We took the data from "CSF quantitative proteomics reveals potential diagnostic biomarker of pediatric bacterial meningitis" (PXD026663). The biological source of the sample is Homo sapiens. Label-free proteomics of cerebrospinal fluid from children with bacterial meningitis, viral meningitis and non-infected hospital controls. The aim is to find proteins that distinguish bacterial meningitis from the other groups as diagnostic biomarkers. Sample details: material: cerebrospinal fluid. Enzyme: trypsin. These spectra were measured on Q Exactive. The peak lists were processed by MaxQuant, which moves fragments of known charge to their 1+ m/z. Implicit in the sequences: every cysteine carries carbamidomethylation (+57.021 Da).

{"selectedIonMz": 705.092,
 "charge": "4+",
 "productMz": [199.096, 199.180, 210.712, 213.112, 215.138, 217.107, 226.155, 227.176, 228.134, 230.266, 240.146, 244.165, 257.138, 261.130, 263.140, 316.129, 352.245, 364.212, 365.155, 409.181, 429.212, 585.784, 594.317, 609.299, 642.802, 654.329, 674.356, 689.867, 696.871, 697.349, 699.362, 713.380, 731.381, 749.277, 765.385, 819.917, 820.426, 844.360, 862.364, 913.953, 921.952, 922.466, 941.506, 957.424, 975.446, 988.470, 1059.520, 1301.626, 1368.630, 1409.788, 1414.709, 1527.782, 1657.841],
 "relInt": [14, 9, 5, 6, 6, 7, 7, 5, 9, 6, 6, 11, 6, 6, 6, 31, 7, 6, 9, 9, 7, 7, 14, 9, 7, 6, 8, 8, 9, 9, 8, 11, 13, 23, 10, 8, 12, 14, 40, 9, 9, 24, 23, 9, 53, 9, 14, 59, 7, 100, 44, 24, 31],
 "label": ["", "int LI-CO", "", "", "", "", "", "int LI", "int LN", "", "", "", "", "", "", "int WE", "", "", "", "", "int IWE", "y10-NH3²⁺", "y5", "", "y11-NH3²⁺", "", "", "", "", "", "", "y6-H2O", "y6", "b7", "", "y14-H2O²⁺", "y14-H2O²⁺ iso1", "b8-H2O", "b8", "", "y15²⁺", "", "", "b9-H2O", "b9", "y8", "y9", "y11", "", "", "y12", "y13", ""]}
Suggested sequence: (+27.99)-SM(+15.99)GGKEDLIWELLNQAQEHFGKDK, less likely, 20% / S(+27.99)M(+15.99)GGKEDLIWELLNQAQEHFGKDK, less likely, 15%
Observed mass: 2816.339 Da